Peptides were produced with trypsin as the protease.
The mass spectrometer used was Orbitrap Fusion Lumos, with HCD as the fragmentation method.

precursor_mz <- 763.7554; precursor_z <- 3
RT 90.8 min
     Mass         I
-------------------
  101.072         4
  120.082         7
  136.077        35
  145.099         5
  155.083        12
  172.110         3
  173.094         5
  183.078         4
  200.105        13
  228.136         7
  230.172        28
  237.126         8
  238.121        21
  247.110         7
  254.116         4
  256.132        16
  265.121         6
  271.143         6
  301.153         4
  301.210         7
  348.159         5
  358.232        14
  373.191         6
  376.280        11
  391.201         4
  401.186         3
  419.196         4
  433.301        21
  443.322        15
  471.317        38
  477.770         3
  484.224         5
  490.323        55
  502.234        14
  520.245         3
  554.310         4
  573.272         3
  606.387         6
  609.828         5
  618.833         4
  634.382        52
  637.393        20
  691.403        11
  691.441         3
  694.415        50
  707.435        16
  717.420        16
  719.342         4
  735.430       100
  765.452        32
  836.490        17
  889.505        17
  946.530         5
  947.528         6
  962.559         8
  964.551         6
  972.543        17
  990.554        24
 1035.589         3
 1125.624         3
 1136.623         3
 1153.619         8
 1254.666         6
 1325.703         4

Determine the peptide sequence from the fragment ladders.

Precursor neutral mass is 2288.244 Da (m/z 763.7554, charge state 3+).

y ladder, read from the C-terminal end, beginning with water plus a proton (19.018):
y1 376.280: +357.262 = K(+229.16)
y2 433.301: +57.021 = G
y3 490.323: +57.022 = G
y4 637.393: +147.070 = F
y5 694.415: +57.022 = G
y6 765.452: +71.037 = A
y7 836.490: +71.038 = A
y8 964.551: +128.061 = Q
y9 1035.589: +71.038 = A
Remainder from the last y ion to MH+: 1253.66 = residues left unassigned

b series, N-terminal residue first, counted from a proton (1.007):
b1 301.210: +300.203 = A with the terminal +229.16
b2 358.232: +57.022 = G
b3 471.317: +113.085 = L/I
b4 634.382: +163.065 = Y
b5 735.430: +101.048 = T
b7 889.505: +154.075 = a gap that could be G + P
b8 990.554: +101.049 = T
b9 1153.619: +163.065 = Y
b10 1254.666: +101.047 = T
b11 1325.703: +71.037 = A

Partial sequence: (+229.16)-AGLYT<154.075>TYTAQAAGFGGK(+229.16). L stands for leucine or isoleucine, which have the same mass.

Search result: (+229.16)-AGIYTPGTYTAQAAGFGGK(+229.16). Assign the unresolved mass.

PG weighs 154.074, for the gap of 154.075.
The peptide's calculated mass is 2288.221 Da.

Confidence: 0.99
Peak identities: b5 = 735.430, y3 = 490.323, b4 = 634.382, y5 = 694.415, b3 = 471.317, immonium Y = 136.077, y6 = 765.452, tag ion = 230.172, b8 = 990.554, TPG-H2O internal = 238.121, y2 = 433.301, y4 = 637.393, b8-H2O = 972.543, y7 = 836.490, b7 = 889.505, TPG internal = 256.132, a5 = 707.435, b5-H2O = 717.420, a3 = 443.322, b2 = 358.232, AQ internal = 200.105, PG internal = 155.083, y1 = 376.280, YT-CO internal = 237.126, a8 = 962.559, b9 = 1153.619, YT-H2O internal = 247.110, immonium F = 120.082, b1 = 301.210, a4 = 606.387, y8 = 964.551, AQA internal = 271.143, YT internal = 265.121, b10 = 1254.666, y8-NH3 = 947.528, TA internal = 173.094, TA-CO internal = 145.099, YTPG internal = 419.196, b11 = 1325.703, TAQ internal = 301.153, immonium Q = 101.072, AQ-CO internal = 172.110, a9 = 1125.624, PGTYT internal = 520.245, y9 = 1035.589